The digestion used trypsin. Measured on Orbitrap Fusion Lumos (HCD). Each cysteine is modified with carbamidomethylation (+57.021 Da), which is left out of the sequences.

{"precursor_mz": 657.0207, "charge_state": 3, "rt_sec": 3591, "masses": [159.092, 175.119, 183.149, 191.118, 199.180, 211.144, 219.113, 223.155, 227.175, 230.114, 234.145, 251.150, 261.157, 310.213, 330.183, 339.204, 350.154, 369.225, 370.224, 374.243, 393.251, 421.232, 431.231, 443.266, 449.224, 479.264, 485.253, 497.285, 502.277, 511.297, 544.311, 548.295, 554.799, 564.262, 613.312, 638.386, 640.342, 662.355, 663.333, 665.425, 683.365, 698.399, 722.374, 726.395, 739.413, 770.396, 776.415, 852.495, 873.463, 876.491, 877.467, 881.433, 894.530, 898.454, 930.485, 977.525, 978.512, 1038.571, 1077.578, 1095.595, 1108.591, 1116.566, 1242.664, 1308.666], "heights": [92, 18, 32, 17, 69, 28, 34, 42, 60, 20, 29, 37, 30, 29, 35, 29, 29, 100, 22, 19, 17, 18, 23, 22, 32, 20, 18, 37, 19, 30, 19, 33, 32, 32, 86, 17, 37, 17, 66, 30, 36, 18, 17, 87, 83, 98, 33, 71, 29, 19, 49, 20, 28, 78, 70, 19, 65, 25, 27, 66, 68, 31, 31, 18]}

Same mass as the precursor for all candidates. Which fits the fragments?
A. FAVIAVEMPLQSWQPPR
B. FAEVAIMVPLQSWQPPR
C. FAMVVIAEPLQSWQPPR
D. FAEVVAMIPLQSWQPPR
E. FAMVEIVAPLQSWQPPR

Which one? C, FAMVVIAEPLQSWQPPR.

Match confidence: 99%
Fragment ions: 159.092 immonium W, 175.119 y(1)+, 191.118 a(2)+, 219.113 b(2)+, 330.183 internal MVV, 339.204 internal PLQ, 350.154 b(3)+, 369.225 y(3)+, 443.266 internal MVVI, 449.224 b(4)+, 497.285 y(4)+, 548.295 b(5)+, 554.799 y(9)++, 683.365 y(5)+, 770.396 y(6)+, 881.433 y(7)-NH3+, 898.454 y(7)+, 1108.591 y(9)+, 1308.666 y(11)+